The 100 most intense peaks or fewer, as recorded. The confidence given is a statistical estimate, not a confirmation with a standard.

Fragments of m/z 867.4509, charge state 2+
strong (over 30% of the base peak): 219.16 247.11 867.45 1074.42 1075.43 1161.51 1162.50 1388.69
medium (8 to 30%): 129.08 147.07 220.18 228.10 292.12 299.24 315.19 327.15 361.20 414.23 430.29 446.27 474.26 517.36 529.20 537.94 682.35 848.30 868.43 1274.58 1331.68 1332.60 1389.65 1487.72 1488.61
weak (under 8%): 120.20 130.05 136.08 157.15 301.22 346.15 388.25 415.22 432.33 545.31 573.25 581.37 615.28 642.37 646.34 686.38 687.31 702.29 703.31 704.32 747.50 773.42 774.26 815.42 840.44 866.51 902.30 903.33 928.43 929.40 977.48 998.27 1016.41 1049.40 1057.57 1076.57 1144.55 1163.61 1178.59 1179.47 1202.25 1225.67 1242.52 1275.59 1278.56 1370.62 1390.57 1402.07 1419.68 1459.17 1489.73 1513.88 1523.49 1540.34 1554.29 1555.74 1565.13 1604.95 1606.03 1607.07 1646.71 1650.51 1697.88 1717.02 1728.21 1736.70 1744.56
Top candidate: VFVGGLSPETTEEQIK (99%)
Calculated mass: 1732.8883 Da
Mass error: -0.6 ppm
Explained intensity: 63%
Precursor neutral mass: 1732.887 Da
Residues whose order the peaks leave open: V1-F2, Q14-I15
Fragment matches: [(147.07, "y1 +K"), (388.25, "y3 +QI"), (517.36, "y4 +E"), (646.34, "y5 +E"), (747.50, "y6 +T"), (848.30, "y7 +T"), (977.48, "y8 +E"), (1074.42, "y9 +P"), (537.94, "y9^2+"), (1161.51, "y10 +S"), (581.37, "y10^2+"), (1274.58, "y11 +L"), (1331.68, "y12 +G"), (1388.69, "y13 +G"), (1487.72, "y14 +V"), (247.11, "b2 +VF"), (346.15, "b3 +V"), (573.25, "b6 +GGL"), (129.08, "y1-H2O"), (1057.57, "y9-NH3"), (1144.55, "y10-NH3"), (1370.62, "y13-H2O"), (642.37, "b7-H2O"), (219.16, "a2"), (432.33, "a5"), (545.31, "a6"), (529.20, "y9-H2O^2+ or y9-NH3^2+"), (1075.43, "y9 isotope"), (1162.50, "y10 isotope"), (1275.59, "y11 isotope"), (1332.60, "y12 isotope"), (1389.65, "y13 isotope"), (1488.61, "y14 isotope")]

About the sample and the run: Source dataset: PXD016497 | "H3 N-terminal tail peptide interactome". The sample was obtained from Xenopus laevis. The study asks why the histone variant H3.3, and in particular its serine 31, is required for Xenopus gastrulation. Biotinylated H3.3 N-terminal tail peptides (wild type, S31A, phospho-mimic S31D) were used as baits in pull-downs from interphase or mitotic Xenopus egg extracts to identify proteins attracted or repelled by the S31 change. Experimental condition: material: egg extract; extract: biotinylated H3.3 N-terminal tail peptide pull-down, streptavidin beads. Peptides were generated by digestion with trypsin. Data were collected with HCD fragmentation on Orbitrap Fusion. Fragments were measured at unit resolution, so match them within 0.5 m/z.